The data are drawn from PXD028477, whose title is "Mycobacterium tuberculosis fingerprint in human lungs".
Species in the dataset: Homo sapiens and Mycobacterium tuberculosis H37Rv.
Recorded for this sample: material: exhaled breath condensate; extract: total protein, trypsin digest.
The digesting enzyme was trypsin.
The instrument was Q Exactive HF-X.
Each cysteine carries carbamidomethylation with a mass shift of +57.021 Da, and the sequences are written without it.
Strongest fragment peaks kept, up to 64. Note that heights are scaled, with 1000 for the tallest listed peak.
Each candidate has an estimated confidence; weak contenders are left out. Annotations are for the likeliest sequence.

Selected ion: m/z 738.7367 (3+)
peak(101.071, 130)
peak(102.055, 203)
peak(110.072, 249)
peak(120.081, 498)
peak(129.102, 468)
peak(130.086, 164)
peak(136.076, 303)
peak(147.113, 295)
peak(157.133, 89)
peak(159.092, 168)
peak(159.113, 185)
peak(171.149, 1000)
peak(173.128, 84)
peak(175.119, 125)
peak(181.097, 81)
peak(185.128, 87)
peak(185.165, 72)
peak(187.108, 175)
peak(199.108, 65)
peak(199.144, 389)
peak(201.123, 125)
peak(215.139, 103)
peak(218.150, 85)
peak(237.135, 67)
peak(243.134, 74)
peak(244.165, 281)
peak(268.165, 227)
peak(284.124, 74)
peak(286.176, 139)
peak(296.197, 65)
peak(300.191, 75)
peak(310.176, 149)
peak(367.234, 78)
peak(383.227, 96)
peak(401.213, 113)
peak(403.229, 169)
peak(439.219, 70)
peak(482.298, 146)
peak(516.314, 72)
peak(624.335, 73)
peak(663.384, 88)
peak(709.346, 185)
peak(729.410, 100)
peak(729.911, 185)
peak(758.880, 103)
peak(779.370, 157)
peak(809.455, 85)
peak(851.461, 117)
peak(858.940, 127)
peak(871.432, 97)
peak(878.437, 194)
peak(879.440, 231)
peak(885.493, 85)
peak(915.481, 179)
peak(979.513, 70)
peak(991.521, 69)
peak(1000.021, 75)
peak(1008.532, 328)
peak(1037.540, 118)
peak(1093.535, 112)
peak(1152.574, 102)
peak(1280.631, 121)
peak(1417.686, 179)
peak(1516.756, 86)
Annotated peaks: 147.113 is y1 | 310.176 is y2 | 439.219 is y3 | 624.335 is y5 | 851.461 is y7 | 1037.540 is y8 | 1152.574 is y9 | 1280.631 is y10 | 1417.686 is y11 | 709.346 is y11^2 | 1516.756 is y12 | 758.880 is y12^2 | 858.940 is y14^2 | 915.481 is y15^2 | 1008.532 is y17^2 | 199.144 is b2 | 286.176 is b3 | 129.102 is y1-H2O | 130.086 is y1-NH3 | 1000.021 is y17-NH3^2 | 268.165 is b3-H2O | 367.234 is b4-H2O | 729.911 is b13-H2O^2 | 171.149 is a2 | 159.113 is int. VS-CO | 173.128 is int. TV-CO | 187.108 is int. VS | 201.123 is int. TV | 215.139 is int. LT | 237.135 is int. VH | 300.191 is int. SVL | 101.071 is Imm-Q | 102.055 is Imm-E | 110.072 is Imm-H | 136.076 is Imm-Y | 159.092 is Imm-W
Likeliest peptide: VVSVLTVVHQDWLNGKEYK
ID confidence: confident
Not ruled out: none
Modifications: none
Monoisotopic mass: 2213.1845 Da
Precursor error: +1.7 ppm
Bond coverage: 14 of 18
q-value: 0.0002
Source protein: Immunoglobulin heavy constant gamma 2 (IGHG2, P01859)
Precursor neutral mass: 2213.188 Da